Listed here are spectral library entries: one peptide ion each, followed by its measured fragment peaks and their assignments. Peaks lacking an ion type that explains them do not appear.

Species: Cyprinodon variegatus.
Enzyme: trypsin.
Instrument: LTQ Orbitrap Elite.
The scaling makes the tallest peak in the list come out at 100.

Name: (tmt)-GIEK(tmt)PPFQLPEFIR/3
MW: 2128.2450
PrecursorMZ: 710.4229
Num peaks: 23
120.081 12 F immonium
175.119 38 y1
230.170 94 whole tag
287.192 19 b1
372.282 23 a2
373.187 13 PFQ internal
374.171 15 PEF internal
400.276 11 b2
435.272 11 y3
501.323 11 a3
529.320 33 b3
644.341 12 y5-NH3
661.367 30 y5
774.444 11 y6
858.582 29 a4
886.567 68 b4
902.510 11 y7
1146.626 27 y9
1227.752 30 b7
1243.681 100 y10
1327.810 22 a8
1355.806 39 b8
1468.887 23 b9
Probability: 99%

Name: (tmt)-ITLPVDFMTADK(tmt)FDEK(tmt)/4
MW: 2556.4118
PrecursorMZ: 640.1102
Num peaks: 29
120.081 45 F immonium
169.133 9 PV-CO internal
197.129 3 PV internal
230.170 44 whole tag
235.108 8 DF-CO internal
263.102 4 DF internal
312.155 20 PVD internal
315.259 7 a1
343.254 17 b1
376.276 12 y1
426.291 6 b2-H2O
444.302 36 b2
505.318 13 y2
529.390 11 a3
539.375 7 b3-H2O
557.386 100 b3
562.839 13 y5²⁺
620.348 18 y3
725.512 4 a5
753.504 7 b5
767.411 8 y4
868.535 49 b6
896.002 6 b12²⁺
969.548 7 b13²⁺
1015.596 6 b7
1310.738 19 y7
1411.784 46 y8
1542.814 22 y9
1804.918 17 y11
Probability: 99%